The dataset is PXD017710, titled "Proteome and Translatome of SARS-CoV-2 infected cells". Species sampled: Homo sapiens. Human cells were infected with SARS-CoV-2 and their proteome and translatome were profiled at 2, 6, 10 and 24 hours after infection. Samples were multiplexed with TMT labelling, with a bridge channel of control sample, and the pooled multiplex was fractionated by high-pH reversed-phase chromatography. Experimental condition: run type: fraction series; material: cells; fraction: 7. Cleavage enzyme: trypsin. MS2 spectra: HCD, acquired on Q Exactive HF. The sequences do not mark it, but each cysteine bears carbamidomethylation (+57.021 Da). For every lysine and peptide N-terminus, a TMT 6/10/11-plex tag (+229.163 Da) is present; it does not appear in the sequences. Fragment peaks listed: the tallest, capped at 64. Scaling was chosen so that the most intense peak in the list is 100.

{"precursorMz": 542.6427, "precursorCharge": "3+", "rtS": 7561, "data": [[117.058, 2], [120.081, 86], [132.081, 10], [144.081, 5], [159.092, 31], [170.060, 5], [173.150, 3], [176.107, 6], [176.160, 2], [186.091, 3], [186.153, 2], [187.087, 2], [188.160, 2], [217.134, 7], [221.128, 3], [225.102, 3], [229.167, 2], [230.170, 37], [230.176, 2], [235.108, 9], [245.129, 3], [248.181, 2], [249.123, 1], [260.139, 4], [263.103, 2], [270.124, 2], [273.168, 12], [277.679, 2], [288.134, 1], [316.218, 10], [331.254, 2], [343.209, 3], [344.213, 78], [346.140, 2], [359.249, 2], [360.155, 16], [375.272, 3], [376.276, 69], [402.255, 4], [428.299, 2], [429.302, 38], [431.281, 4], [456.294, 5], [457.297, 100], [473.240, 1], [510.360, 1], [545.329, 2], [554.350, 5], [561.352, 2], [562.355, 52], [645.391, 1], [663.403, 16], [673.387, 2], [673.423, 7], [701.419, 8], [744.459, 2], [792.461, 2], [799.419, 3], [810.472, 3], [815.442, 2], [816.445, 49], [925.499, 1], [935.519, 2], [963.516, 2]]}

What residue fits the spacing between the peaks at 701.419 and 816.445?
The residue mass of aspartate (D) is 115.027, which matches the gap of 115.026.

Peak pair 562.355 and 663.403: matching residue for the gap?
It works out to 101.048, which fits threonine (T) (residue mass 101.048).

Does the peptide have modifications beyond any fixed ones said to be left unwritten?
None to report.

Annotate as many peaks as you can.
* 120.08 = imm(F)
* 159.09 = imm(W)
* 217.13 = internal PF-CO
* 221.13 = internal FT-CO
* 230.17 = tag ion
* 235.11 = internal FD-CO
* 245.13 = internal PF
* 249.12 = internal FT
* 260.14 = internal TW-CO
* 263.10 = internal FD
* 270.12 = internal TW-H2O
* 273.17 = y2-NH3 2+
* 288.13 = internal TW
* 316.22 = a1
* 344.21 = b1
* 359.25 = y1-NH3
* 360.16 = internal PFD
* 376.28 = y1
* 429.30 = a2
* 457.30 = b2
* 473.24 = internal LPFD
* 545.33 = y2-NH3
* 554.35 = b3
* 562.36 = y2
* 645.39 = y3-H2O
* 663.40 = y3
* 673.42 = a4
* 701.42 = b4
* 792.46 = y4-H2O
* 799.42 = b5-NH3
* 810.47 = y4
* 816.45 = b5
* 925.50 = y5
* 935.52 = a6
* 963.52 = b6

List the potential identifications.
NLPFDFTWK
Assignment confidence: 99%

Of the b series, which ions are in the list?
b1, b2, b3, b4, b5 and b6.